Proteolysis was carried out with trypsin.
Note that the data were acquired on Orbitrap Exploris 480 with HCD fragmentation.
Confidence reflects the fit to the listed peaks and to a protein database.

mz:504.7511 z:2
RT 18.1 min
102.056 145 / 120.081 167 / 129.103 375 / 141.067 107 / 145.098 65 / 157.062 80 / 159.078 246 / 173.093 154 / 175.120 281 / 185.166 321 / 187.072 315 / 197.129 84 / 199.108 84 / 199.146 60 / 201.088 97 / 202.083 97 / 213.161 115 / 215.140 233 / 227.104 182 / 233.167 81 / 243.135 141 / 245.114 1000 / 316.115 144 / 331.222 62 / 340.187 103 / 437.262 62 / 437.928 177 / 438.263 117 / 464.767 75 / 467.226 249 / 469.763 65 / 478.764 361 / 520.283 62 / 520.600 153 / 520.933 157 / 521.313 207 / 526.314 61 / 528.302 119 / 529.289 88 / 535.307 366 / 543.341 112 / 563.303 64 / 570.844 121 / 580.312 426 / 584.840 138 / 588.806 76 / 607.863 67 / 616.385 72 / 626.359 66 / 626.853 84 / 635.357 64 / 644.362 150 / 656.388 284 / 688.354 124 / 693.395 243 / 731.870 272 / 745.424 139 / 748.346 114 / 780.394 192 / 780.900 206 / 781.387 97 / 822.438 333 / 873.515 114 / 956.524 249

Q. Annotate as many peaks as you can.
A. 175.120 y1; 467.226 y3; 580.312 y4; 693.395 y5; 822.438 y6; 187.072 b2; 316.115 b3; 159.078 a2; 102.056 Imm-E

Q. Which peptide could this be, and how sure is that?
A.
1) GEEIIYER: highly likely

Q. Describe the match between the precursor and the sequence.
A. The calculated value is m/z 504.7535, and the resulting error is -4.7 ppm.

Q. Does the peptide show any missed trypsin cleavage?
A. The peptide contains none.